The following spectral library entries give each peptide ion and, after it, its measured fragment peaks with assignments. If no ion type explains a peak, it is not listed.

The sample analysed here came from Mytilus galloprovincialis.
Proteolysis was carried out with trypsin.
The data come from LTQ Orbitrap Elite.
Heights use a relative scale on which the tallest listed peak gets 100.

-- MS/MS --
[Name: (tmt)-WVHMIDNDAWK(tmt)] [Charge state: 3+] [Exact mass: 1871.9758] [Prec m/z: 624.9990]
| m/z (Th) | rel_int | Annotation |
| :-: | :-: | :-: |
| 104.053 | 10 | immonium M |
| 110.071 | 84 | immonium H |
| 159.091 | 13 | immonium W |
| 230.077 | 5 | internal DN |
| 230.170 | 52 | cleaved tag |
| 376.275 | 41 | y1 |
| 388.252 | 4 | a1 |
| 416.249 | 32 | b1 |
| 487.324 | 10 | a2 |
| 515.317 | 100 | b2 |
| 562.355 | 31 | y2 |
| 633.391 | 19 | y3 |
| 652.377 | 54 | b3 |
| 748.416 | 6 | y4 |
| 783.414 | 9 | b4 |
| 977.482 | 10 | y6 |
Reliability: high

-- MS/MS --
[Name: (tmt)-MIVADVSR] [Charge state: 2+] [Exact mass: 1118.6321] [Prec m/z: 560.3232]
| m/z (Th) | rel_int | Annotation |
| :-: | :-: | :-: |
| 112.087 | 4 | immonium R-17 |
| 158.092 | 10 | y1-17 |
| 175.119 | 34 | y1 |
| 230.169 | 100 | cleaved tag |
| 245.124 | 12 | y2-17 |
| 262.150 | 3 | y2 |
| 286.139 | 6 | internal VAD |
| 333.215 | 7 | a1 |
| 344.192 | 4 | y3-17 |
| 361.220 | 41 | y3 |
| 399.223 | 5 | internal IVAD |
| 446.300 | 5 | a2 |
| 474.294 | 25 | b2 |
| 547.280 | 5 | y5 |
| 573.364 | 14 | b3 |
| 644.398 | 12 | b4 |
| 646.349 | 10 | y6 |
| 759.428 | 81 | b5 |
| 858.491 | 5 | b6 |
Reliability: fairly high

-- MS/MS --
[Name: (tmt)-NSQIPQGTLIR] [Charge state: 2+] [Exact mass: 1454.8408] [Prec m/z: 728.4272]
| m/z (Th) | rel_int | Annotation |
| :-: | :-: | :-: |
| 158.093 | 6 | y1-17 |
| 175.119 | 37 | y1 |
| 230.170 | 60 | cleaved tag |
| 271.176 | 7 | y2-17 |
| 283.141 | 14 | internal PQG |
| 316.218 | 9 | a1 |
| 344.213 | 22 | b1 |
| 384.189 | 8 | internal PQGT |
| 403.252 | 7 | a2 |
| 431.245 | 14 | b2 |
| 531.309 | 33 | a3 |
| 559.305 | 97 | b3 |
| 610.357 | 11 | internal PQGTLI |
| 644.393 | 26 | a4 |
| 672.388 | 100 | b4 |
| 766.463 | 6 | y7-18 |
| 767.438 | 31 | y7-17 |
| 784.470 | 88 | y7 |
| 897.549 | 16 | y8 |
| 1025.604 | 12 | y9 |
| 1055.562 | 7 | b8 |
| 1112.645 | 46 | y10 |
| 1168.650 | 10 | b9 |
Reliability: high